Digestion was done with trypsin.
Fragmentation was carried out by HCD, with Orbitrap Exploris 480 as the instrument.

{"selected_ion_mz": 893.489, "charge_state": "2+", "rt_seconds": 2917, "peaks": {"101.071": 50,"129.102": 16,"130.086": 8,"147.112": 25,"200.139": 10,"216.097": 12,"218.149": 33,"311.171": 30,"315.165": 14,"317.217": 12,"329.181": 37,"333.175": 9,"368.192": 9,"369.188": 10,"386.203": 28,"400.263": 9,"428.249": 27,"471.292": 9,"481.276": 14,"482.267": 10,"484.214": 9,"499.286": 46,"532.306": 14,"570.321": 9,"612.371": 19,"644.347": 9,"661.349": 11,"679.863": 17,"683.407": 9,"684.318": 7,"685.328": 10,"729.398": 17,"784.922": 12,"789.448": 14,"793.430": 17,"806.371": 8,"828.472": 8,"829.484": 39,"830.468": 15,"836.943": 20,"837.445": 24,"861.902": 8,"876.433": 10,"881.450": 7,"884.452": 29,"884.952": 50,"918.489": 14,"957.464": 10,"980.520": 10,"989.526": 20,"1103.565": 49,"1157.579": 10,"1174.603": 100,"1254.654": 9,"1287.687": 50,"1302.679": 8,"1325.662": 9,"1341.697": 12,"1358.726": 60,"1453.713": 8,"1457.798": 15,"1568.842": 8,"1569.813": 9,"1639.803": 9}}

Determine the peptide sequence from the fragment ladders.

The precursor at m/z 893.489, charge 2+, has a neutral mass of 1784.963 Da.

y series, read from the C-terminus, starting from water plus a proton (19.018):
y1 147.112: +128.094 = K
y2 218.149: +71.037 = A
y3 317.217: +99.068 = V
y5 532.306: +215.089 = possibly N + T, or Q + S (order not shown)
y6 661.349: +129.043 = E
y7 789.448: +128.099 = K
y8 918.489: +129.041 = E
y9 989.526: +71.037 = A
y10 1103.565: +114.039 = N
y11 1174.603: +71.038 = A
y12 1287.687: +113.084 = L/I
y13 1358.726: +71.039 = A
y14 1457.798: +99.072 = V
Spacing between the final y ion and MH+: 328.17 = an open gap

The b-ion series, read from the N-terminus, with a start of 1.007 (one proton):
b? 329.181: +328.174 = an open gap
b? 428.249: +99.068 = V
b? 499.286: +71.037 = A
b? 612.371: +113.085 = L/I
b? 683.407: +71.036 = A
b? 1341.697: +658.290 = an open gap

Across the two ladders, b 1341.697 to the complement of y 532.306: 87.02 = S
Across the two ladders, b 1341.697 to the complement of y 317.217: 128.06 = Q

Combined: <328.174>VALANAEKESQVAK. These steps give only the mass of each gap. L stands for leucine or isoleucine, which have the same mass.

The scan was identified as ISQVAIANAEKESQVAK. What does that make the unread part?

Gap 328.174 -> ISQ (328.175)
Total: 1784.963 Da calculated, 1784.963 Da from the precursor.

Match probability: 99%
Labelled peaks: 101.071 = imm Q, 129.102 = y1-H2O, 130.086 = y1-NH3, 147.112 = y1, 200.139 = y2-H2O, 216.097 = int. SQ, 218.149 = y2, 311.171 = b3-H2O, 315.165 = int. SQV, 317.217 = y3, 329.181 = b3, 386.203 = int. SQVA, 428.249 = b4, 471.292 = a5, 481.276 = b5-H2O, 499.286 = b5, 532.306 = y5, 612.371 = b6, 644.347 = y12^2, 661.349 = y6, 679.863 = y13^2, 683.407 = b7, 729.398 = y14^2, 784.922 = b15^2, 789.448 = y7, 793.430 = y15^2, 836.943 = y16^2, 837.445 = y16^2+i, 918.489 = y8, 989.526 = y9, 1103.565 = y10, 1157.579 = y11-NH3, 1174.603 = y11, 1287.687 = y12, 1341.697 = b13, 1358.726 = y13, 1457.798 = y14